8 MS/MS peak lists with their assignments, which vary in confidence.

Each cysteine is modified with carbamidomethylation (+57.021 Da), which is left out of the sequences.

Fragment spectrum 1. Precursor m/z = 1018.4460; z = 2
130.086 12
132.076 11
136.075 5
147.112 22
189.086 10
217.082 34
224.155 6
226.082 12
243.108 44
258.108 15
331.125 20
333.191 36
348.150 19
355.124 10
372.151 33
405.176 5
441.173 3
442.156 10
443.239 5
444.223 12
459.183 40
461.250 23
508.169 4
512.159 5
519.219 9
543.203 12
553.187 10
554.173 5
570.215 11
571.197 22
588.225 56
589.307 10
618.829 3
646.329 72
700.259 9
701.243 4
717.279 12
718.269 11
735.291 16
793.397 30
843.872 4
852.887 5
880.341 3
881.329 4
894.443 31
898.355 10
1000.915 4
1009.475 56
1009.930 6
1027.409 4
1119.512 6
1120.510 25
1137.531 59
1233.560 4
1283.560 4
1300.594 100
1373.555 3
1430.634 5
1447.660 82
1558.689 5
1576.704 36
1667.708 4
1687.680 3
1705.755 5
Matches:
1) SENQEFYQDTFGQQWK selected as M+1	90%
Identified fragments: {"130.086": "y1-NH3", "136.075": "immonium Y", "147.112": "y1", "189.086": "a2", "217.082": "b2", "243.108": "internal-NQ", "258.108": "internal-QE", "331.125": "b3", "333.191": "y2", "372.151": "internal-ENQ", "405.176": "internal-QEF", "441.173": "b4-H2O", "442.156": "b4-NH3", "443.239": "y3-H2O", "444.223": "y3-NH3", "459.183": "b4", "461.250": "y3", "519.219": "internal-NQEF", "570.215": "b5-H2O", "571.197": "b5-NH3", "588.225": "b5", "589.307": "y4", "646.329": "y5", "717.279": "b6-H2O", "718.269": "b6-NH3", "735.291": "b6", "793.397": "y6", "843.872": "y13-H2O^2", "852.887": "y13^2", "880.341": "b7-H2O", "881.329": "b7-NH3", "894.443": "y7", "898.355": "b7", "1009.475": "y8", "1119.512": "y9-H2O", "1120.510": "y9-NH3", "1137.531": "y9", "1283.560": "y10-NH3", "1300.594": "y10", "1430.634": "y11-NH3", "1447.660": "y11", "1558.689": "y12-H2O", "1576.704": "y12"}

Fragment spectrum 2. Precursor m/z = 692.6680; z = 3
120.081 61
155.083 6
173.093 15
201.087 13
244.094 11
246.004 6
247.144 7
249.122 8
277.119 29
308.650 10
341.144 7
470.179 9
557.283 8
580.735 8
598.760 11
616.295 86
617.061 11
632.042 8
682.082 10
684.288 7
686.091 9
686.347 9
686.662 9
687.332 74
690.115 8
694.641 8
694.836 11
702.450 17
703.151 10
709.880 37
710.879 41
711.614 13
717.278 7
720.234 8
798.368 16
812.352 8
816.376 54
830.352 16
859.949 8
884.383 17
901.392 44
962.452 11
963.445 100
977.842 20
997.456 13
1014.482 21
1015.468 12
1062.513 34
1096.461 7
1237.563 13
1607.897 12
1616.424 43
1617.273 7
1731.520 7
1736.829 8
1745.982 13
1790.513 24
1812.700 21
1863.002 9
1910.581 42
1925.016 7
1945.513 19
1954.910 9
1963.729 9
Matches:
1) AEDNADTLALVFEAPN[+0.9840]QEK	65%
2) AEDNADTLALVFEAPNQ[+0.9840]EK	35%
Identified fragments for the leading candidate: {"120.081": "immonium F", "173.093": "a2", "201.087": "b2", "244.094": "internal-N[+0.9840]Q", "247.144": "internal-VF", "249.122": "internal-FE-CO", "277.119": "internal-FE", "308.650": "y5^2", "341.144": "internal-PN[+0.9840]Q", "616.295": "y5", "686.662": "p-H2O^3", "687.332": "y6", "798.368": "y7-H2O", "812.352": "b8-H2O", "816.376": "y7", "830.352": "b8", "901.392": "b9", "963.445": "y8", "997.456": "b10-NH3", "1014.482": "b10", "1062.513": "y9"}

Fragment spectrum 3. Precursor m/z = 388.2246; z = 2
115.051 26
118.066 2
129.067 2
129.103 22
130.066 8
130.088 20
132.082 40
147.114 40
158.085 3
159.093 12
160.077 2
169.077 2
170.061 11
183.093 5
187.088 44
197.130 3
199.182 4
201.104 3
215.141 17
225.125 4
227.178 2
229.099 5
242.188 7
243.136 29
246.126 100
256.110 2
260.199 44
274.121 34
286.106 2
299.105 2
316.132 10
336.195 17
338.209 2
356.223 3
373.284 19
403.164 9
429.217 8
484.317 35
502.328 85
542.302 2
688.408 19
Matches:
1) SWELLK	99%
Identified fragments: {"129.103": "y1-H2O", "130.088": "y1-NH3", "147.114": "y1", "159.093": "immonium W", "199.182": "internal-LL-CO", "215.141": "internal-EL-CO", "225.125": "internal-EL-H2O", "227.178": "internal-LL", "242.188": "y2-H2O", "243.136": "internal-EL", "246.126": "a2", "256.110": "b2-H2O", "260.199": "y2", "274.121": "b2", "316.132": "internal-WE", "336.195": "y5-NH3^2", "338.209": "internal-ELL-H2O", "356.223": "internal-ELL", "373.284": "y3", "403.164": "b3", "429.217": "internal-WEL", "484.317": "y4-H2O", "502.328": "y4", "542.302": "internal-WELL", "688.408": "y5"}

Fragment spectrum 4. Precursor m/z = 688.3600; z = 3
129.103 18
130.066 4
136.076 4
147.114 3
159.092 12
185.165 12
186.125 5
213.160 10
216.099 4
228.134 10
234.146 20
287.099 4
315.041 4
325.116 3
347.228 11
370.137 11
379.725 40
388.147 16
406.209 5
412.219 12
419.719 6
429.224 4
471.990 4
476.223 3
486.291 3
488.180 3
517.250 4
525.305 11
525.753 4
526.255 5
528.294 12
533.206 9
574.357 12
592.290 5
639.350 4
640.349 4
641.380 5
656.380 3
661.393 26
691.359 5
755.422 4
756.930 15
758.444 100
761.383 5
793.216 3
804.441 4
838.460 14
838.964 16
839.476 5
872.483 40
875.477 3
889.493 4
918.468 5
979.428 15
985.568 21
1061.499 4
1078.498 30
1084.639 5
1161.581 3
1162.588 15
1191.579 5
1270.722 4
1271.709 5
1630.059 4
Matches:
1) GDNTYGGKWVINPSGGLISK	99%
Identified fragments: {"129.103": "y1-H2O", "136.076": "immonium Y", "147.114": "y1", "159.092": "immonium W", "185.165": "internal-VI-CO", "186.125": "internal-GK", "213.160": "internal-VI", "216.099": "internal-NT", "228.134": "internal-IN", "234.146": "y2", "287.099": "b3", "347.228": "y3", "370.137": "b4-H2O", "379.725": "y8^2", "388.147": "b4", "406.209": "internal-YGGK", "412.219": "internal-INPS", "429.224": "internal-GGKW", "525.305": "internal-PSGGLI", "533.206": "b5-H2O", "574.357": "y6", "661.393": "y7", "756.930": "y15^2", "758.444": "y8", "838.460": "y16^2", "838.964": "y16^2 iso1", "872.483": "y9", "979.428": "b9", "985.568": "y10", "1078.498": "b10", "1084.639": "y11", "1191.579": "b11", "1270.722": "y12"}

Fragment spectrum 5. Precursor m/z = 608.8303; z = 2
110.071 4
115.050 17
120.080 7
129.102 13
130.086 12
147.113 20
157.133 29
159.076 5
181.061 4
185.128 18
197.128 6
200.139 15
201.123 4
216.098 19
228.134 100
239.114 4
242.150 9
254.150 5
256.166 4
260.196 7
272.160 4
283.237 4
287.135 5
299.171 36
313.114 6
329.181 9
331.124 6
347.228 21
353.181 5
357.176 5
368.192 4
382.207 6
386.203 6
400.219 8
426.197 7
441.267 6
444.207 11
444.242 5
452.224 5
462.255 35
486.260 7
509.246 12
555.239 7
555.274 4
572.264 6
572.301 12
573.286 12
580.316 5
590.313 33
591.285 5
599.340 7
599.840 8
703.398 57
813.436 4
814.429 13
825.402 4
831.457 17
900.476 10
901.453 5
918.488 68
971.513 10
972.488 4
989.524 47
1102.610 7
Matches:
1) [+43.0058]-ALASQLQDSLK	99%
Identified fragments: {"115.050": "b1", "129.102": "y1-H2O", "130.086": "y1-NH3", "147.113": "y1", "157.133": "internal-LA-CO", "159.076": "internal-AS", "185.128": "internal-LA", "200.139": "a2", "201.123": "internal-SL", "216.098": "internal-SQ", "228.134": "b2", "242.150": "internal-QL", "254.150": "internal-LAS-H2O", "260.196": "y2", "272.160": "internal-LAS", "287.135": "internal-ASQ", "299.171": "b3", "313.114": "internal-QDS-H2O", "329.181": "internal-SQL", "331.124": "internal-QDS", "347.228": "y3", "357.176": "internal-LQD", "368.192": "b4-H2O", "386.203": "b4", "400.219": "internal-LASQ", "444.207": "internal-LQDS", "444.242": "y4-H2O", "462.255": "y4", "486.260": "y9-H2O^2", "572.301": "y5-H2O", "573.286": "y5-NH3", "590.313": "y5", "703.398": "y6", "814.429": "y7-NH3", "831.457": "y7", "900.476": "y8-H2O", "901.453": "y8-NH3", "918.488": "y8", "971.513": "y9-H2O", "989.524": "y9", "1102.610": "y10"}

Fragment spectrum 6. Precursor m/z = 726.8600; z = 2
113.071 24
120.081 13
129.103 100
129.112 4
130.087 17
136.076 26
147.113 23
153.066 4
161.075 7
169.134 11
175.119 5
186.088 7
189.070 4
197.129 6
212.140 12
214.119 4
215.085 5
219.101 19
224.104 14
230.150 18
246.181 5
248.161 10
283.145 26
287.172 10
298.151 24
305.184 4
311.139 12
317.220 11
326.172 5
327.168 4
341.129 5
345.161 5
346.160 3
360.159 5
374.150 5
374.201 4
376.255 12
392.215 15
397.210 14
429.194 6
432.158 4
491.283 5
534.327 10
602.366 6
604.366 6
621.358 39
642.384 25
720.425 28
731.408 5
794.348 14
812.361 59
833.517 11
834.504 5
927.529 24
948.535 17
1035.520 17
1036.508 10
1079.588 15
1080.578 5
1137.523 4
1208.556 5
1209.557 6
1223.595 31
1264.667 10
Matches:
1) GMGGAMDLVSSAKTK	90%
Identified fragments: {"129.103": "y1-H2O", "130.087": "y1-NH3", "147.113": "y1", "161.075": "a2", "186.088": "internal-GGA", "189.070": "b2", "230.150": "y2-H2O", "248.161": "y2", "287.172": "internal-SAK", "360.159": "internal-MDL", "374.150": "b5", "374.201": "internal-SSAK", "376.255": "y3", "534.327": "y5", "621.358": "y6", "720.425": "y7", "833.517": "y8", "948.535": "y9", "1079.588": "y10", "1264.667": "y13"}

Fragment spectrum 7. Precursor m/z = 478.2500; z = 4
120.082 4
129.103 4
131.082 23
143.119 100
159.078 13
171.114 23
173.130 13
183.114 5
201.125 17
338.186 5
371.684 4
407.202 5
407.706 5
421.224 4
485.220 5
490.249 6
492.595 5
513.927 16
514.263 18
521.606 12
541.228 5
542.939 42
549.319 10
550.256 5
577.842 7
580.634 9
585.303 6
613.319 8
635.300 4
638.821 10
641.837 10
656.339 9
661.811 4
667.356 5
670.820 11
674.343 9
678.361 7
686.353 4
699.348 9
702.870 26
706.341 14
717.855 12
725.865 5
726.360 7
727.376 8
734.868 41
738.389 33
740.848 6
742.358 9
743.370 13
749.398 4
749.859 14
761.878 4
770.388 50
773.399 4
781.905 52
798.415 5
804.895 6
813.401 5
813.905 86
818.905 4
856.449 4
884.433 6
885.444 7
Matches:
1) GIISAADRLEAAEM[+15.9949]YRK	90%
Identified fragments: {"129.103": "y1-H2O", "131.082": "internal-SA-CO", "143.119": "a2", "159.078": "internal-SA", "171.114": "b2", "173.130": "internal-IS-CO", "183.114": "internal-IS-H2O", "201.125": "internal-IS", "371.684": "y5^2", "407.202": "y6^2", "407.706": "y6^2 iso1", "490.249": "y12^3", "513.927": "y13^3", "514.263": "internal-DRLE", "542.939": "y14^3", "549.319": "y4-CH4SO", "580.634": "y15^3", "613.319": "y4", "641.837": "y10^2", "667.356": "y11-CH4SO^2", "678.361": "y5-CH4SO", "699.348": "y11^2", "702.870": "y12-CH4SO^2", "725.865": "y12-H2O^2", "726.360": "y12-NH3^2", "734.868": "y12^2", "738.389": "y13-CH4SO^2", "742.358": "y5", "749.398": "y6-CH4SO", "761.878": "y13-NH3^2", "770.388": "y13^2", "781.905": "y14-CH4SO^2", "804.895": "y14-H2O^2", "813.401": "y6", "813.905": "y14^2", "884.433": "y7"}

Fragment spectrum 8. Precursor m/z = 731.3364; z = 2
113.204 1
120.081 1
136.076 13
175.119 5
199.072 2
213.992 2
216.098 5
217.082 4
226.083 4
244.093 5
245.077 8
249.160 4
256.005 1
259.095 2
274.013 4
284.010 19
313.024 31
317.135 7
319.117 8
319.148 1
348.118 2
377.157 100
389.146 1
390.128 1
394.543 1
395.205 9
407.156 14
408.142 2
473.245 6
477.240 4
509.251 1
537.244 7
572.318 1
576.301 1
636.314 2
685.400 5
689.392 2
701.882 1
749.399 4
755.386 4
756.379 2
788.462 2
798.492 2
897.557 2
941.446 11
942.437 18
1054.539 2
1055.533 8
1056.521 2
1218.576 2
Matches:
1) NEYIGEFVN[+0.9840]GYR	99%
Identified fragments: {"120.081": "immonium F", "136.076": "immonium Y", "175.119": "y1", "216.098": "a2", "226.083": "b2-H2O", "244.093": "b2", "389.146": "b3-H2O", "390.128": "b3-NH3", "395.205": "y3", "407.156": "b3", "756.379": "y6", "942.437": "y8", "1055.533": "y9", "1218.576": "y10"}

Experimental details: Material from Homo sapiens was analysed. The sample was digested using trypsin. Fragmentation | HCD.